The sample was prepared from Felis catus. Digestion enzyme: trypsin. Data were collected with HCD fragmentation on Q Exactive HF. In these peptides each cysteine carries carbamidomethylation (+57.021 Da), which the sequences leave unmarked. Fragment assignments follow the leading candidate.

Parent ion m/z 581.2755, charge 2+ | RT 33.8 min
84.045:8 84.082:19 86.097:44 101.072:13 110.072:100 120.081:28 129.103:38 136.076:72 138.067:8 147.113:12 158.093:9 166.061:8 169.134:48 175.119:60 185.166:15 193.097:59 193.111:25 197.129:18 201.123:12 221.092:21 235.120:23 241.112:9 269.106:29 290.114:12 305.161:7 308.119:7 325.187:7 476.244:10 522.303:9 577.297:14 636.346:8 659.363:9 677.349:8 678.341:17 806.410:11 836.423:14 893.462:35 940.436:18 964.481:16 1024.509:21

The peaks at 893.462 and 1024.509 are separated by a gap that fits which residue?
Observed difference: 131.047. Matching residue: methionine (M). Residue mass: 131.040.

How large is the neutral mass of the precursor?
From (m/z − 1.00728) × 2 we get 1160.536 Da.

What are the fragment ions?
175.119 y1 | 522.303 y4 | 659.363 y5 | 893.462 y7 | 1024.509 y8 | 269.106 b2 | 158.093 y1-NH3 | 241.112 a2 | 86.097 imm(L/I) | 110.072 imm(H) | 120.081 imm(F) | 136.076 imm(Y)

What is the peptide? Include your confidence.
HMSFHAYIR 0.90

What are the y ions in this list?
y1, y4, y5, y7 and y8.

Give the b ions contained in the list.
b2.

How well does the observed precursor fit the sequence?
m/z calculated: 581.2847. Resulting error: -15.9 ppm.